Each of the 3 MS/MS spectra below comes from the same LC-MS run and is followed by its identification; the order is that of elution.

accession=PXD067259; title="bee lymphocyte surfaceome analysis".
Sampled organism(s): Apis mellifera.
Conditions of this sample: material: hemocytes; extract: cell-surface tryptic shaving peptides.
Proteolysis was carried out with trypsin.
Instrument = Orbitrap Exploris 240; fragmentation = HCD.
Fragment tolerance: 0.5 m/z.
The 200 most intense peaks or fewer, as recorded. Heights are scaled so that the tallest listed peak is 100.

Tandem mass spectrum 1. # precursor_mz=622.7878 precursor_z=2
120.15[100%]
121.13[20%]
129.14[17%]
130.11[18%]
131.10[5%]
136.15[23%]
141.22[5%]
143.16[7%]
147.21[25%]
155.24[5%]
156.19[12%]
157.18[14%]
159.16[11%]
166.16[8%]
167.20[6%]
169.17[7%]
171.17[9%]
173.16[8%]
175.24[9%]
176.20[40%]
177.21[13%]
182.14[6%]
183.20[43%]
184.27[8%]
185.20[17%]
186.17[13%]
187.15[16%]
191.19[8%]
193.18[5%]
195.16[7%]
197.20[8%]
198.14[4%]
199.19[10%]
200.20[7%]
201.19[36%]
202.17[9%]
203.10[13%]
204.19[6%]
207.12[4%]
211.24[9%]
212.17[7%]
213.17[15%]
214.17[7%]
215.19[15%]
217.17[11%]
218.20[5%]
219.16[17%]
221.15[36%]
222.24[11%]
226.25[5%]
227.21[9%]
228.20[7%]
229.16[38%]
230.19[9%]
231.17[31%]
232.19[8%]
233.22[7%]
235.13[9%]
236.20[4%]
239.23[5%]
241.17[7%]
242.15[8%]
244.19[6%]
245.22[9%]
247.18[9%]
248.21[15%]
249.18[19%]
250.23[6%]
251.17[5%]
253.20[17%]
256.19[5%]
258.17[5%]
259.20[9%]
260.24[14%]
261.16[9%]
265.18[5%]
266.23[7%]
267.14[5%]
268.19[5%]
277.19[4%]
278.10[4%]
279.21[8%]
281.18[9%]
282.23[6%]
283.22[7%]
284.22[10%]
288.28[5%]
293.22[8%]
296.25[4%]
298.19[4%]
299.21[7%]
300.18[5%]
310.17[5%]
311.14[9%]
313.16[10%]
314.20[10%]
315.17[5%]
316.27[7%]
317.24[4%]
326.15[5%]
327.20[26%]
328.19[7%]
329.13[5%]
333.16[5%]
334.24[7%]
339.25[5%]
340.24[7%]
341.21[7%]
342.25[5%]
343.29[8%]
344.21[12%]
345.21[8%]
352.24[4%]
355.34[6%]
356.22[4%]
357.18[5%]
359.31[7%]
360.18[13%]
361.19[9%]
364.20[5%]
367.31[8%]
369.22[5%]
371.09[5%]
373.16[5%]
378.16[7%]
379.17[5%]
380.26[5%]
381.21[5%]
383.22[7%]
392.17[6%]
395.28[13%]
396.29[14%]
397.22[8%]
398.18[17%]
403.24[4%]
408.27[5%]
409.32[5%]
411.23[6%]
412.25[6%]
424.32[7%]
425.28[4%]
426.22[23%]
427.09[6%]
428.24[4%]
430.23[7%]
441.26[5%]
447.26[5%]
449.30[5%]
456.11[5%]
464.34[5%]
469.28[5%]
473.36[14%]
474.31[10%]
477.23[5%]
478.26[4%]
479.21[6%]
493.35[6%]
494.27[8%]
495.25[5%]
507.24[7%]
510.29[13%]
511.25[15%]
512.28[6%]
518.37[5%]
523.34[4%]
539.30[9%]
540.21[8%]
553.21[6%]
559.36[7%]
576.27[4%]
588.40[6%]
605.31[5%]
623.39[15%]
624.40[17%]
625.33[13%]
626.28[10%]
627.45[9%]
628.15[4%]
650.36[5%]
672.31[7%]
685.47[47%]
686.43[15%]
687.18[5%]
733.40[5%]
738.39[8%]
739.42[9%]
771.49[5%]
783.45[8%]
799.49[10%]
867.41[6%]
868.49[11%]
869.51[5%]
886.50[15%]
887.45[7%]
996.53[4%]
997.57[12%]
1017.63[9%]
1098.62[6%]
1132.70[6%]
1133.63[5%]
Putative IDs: {"FTEEIDDFTK": "firm"}
Modified residues: none
Molecular formula: C56H81N11O21
Share of listed intensity explained: 13%
Assigned peaks: y1 (147.21), y2 (248.21), y3 (395.28), y4 (510.29), y5^2 (313.16), y6 (738.39), y7 (867.41), y8 (996.53), b2 (249.18), b4 (507.24), b8 (997.57), y1-18 (129.14), y1-17 (130.11), b3-18 (360.18), a2 (221.15), a4 (479.21), b2-18 or y2-17 (231.17)

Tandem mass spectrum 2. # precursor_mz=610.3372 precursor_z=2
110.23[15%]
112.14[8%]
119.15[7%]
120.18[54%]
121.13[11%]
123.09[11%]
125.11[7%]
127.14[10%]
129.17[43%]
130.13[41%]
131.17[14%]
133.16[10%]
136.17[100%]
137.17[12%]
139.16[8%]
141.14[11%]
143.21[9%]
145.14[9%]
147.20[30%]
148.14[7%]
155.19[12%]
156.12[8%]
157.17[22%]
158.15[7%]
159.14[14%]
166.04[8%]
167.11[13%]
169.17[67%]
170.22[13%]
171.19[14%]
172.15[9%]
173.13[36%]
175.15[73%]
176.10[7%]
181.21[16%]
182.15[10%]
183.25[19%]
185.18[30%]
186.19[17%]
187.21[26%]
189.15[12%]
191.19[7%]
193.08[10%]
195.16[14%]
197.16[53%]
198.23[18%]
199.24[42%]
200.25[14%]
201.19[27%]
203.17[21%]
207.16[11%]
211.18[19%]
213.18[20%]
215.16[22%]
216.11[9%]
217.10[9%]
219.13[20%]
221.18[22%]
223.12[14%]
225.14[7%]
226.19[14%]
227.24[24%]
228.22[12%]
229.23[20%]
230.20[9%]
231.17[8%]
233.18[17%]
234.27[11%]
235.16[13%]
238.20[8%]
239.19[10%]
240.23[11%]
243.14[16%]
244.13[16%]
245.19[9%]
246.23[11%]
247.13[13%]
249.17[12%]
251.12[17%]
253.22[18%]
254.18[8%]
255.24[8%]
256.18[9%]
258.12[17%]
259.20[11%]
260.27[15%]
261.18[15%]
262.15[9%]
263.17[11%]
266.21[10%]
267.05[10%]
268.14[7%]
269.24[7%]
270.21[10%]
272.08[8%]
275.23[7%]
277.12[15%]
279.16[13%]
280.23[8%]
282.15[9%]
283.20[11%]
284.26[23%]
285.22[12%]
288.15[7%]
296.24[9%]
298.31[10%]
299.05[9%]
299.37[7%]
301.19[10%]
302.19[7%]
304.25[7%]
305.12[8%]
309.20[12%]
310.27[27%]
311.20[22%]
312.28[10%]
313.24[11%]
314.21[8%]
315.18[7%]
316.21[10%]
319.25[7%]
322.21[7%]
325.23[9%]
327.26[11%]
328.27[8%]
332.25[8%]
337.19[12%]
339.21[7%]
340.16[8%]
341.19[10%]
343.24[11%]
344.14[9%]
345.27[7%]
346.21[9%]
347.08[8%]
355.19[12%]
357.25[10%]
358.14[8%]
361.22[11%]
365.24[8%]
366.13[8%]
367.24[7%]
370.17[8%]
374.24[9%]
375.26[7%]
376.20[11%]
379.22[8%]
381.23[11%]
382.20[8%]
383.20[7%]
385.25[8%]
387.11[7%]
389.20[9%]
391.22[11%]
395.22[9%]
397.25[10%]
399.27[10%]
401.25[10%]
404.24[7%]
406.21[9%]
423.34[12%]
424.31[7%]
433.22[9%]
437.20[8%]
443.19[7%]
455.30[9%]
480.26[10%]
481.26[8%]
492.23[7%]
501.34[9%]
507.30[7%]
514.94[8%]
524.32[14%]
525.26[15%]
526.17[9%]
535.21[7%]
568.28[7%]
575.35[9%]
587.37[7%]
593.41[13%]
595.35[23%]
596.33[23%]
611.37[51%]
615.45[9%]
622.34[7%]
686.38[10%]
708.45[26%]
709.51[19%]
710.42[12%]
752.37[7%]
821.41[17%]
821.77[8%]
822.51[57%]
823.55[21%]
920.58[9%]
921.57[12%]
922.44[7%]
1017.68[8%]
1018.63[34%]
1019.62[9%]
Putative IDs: {"TTPVLLAYGER": "good"}
Modified residues: none
Molecular formula: C55H90N14O17
Share of listed intensity explained: 13%
Species: Apis mellifera
Assigned peaks: y2 (304.25), y3 (361.22), y4 (524.32), y5 (595.35), y6 (708.45), y7 (821.41), y8 (920.58), y9 (1017.68), b2 (203.17), b4 (399.27), y4-17 (507.30), b2-18 (185.18), b3-18 (282.15), b4-18 (381.23), y1 or a2 (175.15), Imm-Y (136.17)

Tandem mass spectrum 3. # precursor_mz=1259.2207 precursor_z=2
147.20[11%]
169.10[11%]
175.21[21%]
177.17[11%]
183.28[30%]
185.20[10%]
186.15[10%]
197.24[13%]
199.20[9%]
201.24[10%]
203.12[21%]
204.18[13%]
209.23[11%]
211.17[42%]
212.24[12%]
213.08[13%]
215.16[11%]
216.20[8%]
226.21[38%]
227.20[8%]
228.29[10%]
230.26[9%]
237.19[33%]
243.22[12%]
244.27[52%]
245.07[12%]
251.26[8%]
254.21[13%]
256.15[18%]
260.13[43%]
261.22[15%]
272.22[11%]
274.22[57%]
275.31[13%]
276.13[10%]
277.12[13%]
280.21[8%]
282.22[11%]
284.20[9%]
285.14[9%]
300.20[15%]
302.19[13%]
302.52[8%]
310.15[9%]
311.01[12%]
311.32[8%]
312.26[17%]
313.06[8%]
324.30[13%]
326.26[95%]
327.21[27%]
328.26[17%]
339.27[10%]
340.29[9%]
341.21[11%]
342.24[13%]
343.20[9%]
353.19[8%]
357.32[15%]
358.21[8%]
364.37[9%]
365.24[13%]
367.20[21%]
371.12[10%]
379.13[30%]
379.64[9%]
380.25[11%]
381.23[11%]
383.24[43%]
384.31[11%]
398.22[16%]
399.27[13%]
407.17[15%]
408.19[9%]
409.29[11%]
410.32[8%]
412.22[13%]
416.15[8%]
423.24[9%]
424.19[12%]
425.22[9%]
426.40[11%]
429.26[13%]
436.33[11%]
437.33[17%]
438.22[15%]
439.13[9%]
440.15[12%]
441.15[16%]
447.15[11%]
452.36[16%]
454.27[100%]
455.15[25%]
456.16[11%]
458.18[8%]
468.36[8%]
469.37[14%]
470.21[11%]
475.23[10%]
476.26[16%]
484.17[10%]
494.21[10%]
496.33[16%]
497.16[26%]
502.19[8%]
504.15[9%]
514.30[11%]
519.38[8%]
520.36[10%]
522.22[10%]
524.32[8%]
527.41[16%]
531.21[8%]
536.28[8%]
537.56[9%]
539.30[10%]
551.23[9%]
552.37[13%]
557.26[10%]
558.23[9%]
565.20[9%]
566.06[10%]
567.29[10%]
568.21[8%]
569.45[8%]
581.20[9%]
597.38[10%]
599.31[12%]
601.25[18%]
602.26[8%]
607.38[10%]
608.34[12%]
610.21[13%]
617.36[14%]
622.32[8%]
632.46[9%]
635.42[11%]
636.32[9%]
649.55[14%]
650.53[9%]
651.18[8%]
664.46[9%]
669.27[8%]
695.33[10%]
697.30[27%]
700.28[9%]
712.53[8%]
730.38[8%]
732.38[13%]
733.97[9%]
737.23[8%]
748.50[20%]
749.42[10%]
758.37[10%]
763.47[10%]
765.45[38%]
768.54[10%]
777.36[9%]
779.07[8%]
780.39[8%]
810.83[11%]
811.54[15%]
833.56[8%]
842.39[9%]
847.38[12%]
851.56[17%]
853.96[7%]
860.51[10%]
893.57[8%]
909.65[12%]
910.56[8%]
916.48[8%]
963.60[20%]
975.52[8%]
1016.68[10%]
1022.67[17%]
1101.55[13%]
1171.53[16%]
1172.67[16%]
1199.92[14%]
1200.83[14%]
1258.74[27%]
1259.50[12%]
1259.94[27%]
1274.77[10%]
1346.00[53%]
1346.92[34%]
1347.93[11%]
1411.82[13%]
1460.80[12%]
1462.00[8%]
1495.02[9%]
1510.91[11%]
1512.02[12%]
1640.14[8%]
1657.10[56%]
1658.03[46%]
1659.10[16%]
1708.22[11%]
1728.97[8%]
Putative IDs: {"AMGFPLDKPVDPLLLVLSNIHVK selected as M+1": "firm"}
Modified residues: none
Molecular formula: C118H194N28O30S
Share of listed intensity explained: 20%
Species: Apis mellifera
Assigned peaks: y1 (147.20), y3 (383.24), y4 (496.33), y8 (909.65), y9 (1022.67), y12 (1346.00), y14^2 (780.39), y15 (1657.10), b2 (203.12), b3 (260.13), b4 (407.17), b5 (504.15), b6 (617.36), b7 (732.38), b8 (860.51), b11 (1171.53), b16^2 (853.96), y3-18 (365.24), b2-18 (185.20), b6-18 (599.31), b8-18 (842.39), a2 (175.21), a4 (379.13), a5 (476.26), y3 isotope (384.31), y8 isotope (910.56), y12 isotope (1346.92), y15 isotope (1658.03)